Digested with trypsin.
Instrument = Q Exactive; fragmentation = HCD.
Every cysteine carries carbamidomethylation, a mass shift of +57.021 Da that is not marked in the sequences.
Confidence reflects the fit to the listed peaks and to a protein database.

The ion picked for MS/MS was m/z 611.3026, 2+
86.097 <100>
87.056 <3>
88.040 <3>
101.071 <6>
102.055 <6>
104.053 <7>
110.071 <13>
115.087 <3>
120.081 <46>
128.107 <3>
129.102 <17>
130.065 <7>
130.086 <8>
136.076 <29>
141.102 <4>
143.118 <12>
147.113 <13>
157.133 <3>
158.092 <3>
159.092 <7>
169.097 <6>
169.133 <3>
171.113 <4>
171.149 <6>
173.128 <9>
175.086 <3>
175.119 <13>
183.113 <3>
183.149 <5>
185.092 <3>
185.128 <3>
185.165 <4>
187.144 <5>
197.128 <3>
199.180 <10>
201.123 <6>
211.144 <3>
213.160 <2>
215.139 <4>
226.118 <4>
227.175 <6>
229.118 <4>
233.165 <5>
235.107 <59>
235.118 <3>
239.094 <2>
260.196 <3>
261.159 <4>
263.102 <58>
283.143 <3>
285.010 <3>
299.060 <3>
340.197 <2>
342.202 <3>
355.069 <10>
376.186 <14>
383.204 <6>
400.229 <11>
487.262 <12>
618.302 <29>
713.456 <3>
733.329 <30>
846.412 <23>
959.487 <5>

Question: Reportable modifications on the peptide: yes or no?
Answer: None to report.

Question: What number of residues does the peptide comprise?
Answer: Peptide length = 11 residues.

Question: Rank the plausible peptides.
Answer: DFLLDMSPAGR (99%)

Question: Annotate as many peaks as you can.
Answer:
86.097 → Imm-L/I
235.107 → a2
263.102 → b2
120.081 → Imm-F
733.329 → y7
618.302 → y6
846.412 → y8
376.186 → b3
175.119 → y1
487.262 → y5
400.229 → y4
199.180 → int(LL-28)
104.053 → Imm-M
201.123 → int(LD-28)
227.175 → int(LL)
169.097 → int(PA)
383.204 → y4-17
233.165 → int(FL-28)
141.102 → int(PA-28)
226.118 → int(PAG)
261.159 → int(FL)
229.118 → int(LD)
88.040 → a1
158.092 → y1-17
342.202 → int(LLD)
185.092 → int(SP)

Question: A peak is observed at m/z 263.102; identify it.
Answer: That peak, m/z 263.102, is b2: the first 2 residues (DF), charge 1+.

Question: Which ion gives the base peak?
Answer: It is Imm-L/I at m/z 86.097: the immonium ion of leucine or isoleucine.

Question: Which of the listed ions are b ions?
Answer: b2 and b3.

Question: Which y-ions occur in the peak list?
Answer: y1, y4, y5, y6, y7 and y8.